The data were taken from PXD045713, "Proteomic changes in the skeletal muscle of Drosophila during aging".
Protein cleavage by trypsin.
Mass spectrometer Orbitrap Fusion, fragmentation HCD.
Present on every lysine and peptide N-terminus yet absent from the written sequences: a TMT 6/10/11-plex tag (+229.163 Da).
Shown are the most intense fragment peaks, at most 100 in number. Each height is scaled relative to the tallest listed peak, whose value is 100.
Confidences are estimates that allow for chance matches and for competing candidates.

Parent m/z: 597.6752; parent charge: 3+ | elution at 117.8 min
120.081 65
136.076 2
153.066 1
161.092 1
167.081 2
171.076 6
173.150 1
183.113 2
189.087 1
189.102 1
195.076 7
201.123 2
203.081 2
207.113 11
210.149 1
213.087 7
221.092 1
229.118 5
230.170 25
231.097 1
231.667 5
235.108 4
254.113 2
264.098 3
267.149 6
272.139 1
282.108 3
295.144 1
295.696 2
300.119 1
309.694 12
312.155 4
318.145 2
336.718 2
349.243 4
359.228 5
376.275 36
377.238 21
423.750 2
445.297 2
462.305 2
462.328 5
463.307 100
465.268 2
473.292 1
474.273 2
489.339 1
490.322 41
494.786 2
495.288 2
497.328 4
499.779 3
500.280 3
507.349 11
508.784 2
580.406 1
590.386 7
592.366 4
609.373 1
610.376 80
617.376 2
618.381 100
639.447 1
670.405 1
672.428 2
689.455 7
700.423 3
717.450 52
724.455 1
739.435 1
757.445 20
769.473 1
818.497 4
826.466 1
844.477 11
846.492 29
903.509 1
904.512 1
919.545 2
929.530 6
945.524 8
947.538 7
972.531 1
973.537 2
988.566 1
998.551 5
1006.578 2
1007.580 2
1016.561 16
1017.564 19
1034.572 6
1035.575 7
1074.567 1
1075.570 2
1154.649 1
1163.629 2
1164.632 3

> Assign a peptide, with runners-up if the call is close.
FIQVETSFFSK, confident

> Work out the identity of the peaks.
immonium F at 120.081, int TS-CO at 161.092, int TS-H2O at 171.076, int TS at 189.087, int VE-CO at 201.123, int SF-CO at 207.113, int ET-H2O at 213.087, int VE at 229.118, cleaved tag at 230.170, int ET at 231.097, int SF at 235.108, int FF-CO at 267.149, int FF at 295.144, a1+ at 349.243, y1+ at 376.275, b1+ at 377.238, y2-H2O+ at 445.297, a2+ at 462.328, y2+ at 463.307, b2+ at 490.322, a3+ at 590.386, y3-H2O+ at 592.366, y3+ at 610.376, b3+ at 618.381, a4+ at 689.455, b4-NH3+ at 700.423, b4+ at 717.450, y4-H2O+ at 739.435, y4+ at 757.445, a5+ at 818.497, y5-H2O+ at 826.466, y5+ at 844.477, b5+ at 846.492, a6+ at 919.545, b6-H2O+ at 929.530, y6+ at 945.524, b6+ at 947.538, a7+ at 1006.578, a7+ isotope at 1007.580, b7-H2O+ at 1016.561, b7-H2O+ isotope at 1017.564, b7+ at 1034.572, b7+ isotope at 1035.575, y7+ at 1074.567, y7+ isotope at 1075.570, b8-H2O+ at 1163.629

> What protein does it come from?
Alpha-mannosidase (LManV, Q9VLI0), residues 90 to 100.